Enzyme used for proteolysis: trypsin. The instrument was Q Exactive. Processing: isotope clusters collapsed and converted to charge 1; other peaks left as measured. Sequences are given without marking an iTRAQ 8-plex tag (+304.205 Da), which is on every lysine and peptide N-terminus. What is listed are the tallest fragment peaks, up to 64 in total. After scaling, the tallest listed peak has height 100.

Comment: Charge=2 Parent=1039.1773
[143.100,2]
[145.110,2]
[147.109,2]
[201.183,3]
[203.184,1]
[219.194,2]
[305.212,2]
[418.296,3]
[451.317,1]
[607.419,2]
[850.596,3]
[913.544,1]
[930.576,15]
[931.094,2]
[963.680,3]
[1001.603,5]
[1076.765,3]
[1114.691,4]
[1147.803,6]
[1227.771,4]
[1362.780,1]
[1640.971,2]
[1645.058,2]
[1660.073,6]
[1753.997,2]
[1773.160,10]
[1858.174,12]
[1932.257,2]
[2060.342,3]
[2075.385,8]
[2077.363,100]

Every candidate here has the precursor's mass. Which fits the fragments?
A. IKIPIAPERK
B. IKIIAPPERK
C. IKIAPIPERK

IKIIAPPERK, candidate B.

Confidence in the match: 0.99
Matched peaks: 305.212: intact tag; 418.296: b1; 451.317: y1; 607.419: y2; 850.596: b2; 913.544: y5-17; 963.680: b3; 1001.603: y6; 1076.765: b4; 1114.691: y7; 1147.803: b5; 1227.771: y8; 1660.073: y9; 2077.363: parent